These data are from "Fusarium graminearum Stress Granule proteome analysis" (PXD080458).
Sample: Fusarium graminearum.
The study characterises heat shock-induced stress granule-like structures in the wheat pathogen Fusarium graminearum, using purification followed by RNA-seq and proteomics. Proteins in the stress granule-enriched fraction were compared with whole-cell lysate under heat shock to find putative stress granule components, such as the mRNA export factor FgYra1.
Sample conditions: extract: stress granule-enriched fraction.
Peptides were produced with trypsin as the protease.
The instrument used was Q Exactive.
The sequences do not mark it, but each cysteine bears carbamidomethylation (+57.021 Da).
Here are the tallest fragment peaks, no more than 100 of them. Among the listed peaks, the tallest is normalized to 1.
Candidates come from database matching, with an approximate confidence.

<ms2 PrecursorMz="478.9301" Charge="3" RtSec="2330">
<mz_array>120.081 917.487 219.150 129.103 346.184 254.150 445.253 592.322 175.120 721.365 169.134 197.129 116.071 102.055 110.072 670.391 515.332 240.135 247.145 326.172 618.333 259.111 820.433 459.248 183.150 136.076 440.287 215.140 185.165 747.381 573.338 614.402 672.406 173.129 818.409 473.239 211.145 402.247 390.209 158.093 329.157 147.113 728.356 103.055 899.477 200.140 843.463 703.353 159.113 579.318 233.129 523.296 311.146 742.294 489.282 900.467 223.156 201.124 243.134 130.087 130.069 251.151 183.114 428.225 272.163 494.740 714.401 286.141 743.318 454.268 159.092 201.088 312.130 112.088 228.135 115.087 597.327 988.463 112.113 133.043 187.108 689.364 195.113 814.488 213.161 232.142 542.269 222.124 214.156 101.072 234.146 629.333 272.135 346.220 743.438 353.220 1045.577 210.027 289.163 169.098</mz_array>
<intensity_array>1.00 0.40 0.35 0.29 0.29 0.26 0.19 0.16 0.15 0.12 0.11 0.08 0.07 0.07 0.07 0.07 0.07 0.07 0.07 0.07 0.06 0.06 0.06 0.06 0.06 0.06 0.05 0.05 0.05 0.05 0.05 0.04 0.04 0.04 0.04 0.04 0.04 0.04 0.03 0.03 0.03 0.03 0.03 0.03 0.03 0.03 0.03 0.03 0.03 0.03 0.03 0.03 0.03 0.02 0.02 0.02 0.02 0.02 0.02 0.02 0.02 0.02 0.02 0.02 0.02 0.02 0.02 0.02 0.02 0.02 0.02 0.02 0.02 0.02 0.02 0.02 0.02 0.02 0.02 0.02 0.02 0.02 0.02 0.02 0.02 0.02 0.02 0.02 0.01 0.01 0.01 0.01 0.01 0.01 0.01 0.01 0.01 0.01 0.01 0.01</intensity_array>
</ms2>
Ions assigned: 175.120 = y1, 289.163 = y2, 346.184 = y3, 445.253 = y4, 592.322 = y5, 721.365 = y6, 820.433 = y7, 917.487 = y8, 459.248 = y8^2, 1045.577 = y9, 523.296 = y9^2, 247.145 = b2, 843.463 = b7, 158.093 = y1-NH3, 272.135 = y2-NH3, 329.157 = y3-NH3, 428.225 = y4-NH3, 703.353 = y6-H2O, 899.477 = y8-H2O, 900.467 = y8-NH3, 219.150 = a2, 169.134 = internal PV-CO, 197.129 = internal PV, 215.140 = internal VE(+14.02)-CO, 243.134 = internal VE(+14.02), 254.150 = internal E(+14.02)K-H2O, 272.163 = internal E(+14.02)K, 326.172 = internal PVE, 454.268 = internal KPVE, 473.239 = internal PVEF, 629.333 = internal PVEFVG, 102.055 = Imm-E, 112.088 = Imm-R-NH3, 120.081 = Imm-F
Best hit: FVE(+14.02)KPVEFVGNR [90%]
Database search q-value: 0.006; Measured neutral mass: 1433.768 Da; Residues the ladder does not order: F1-V2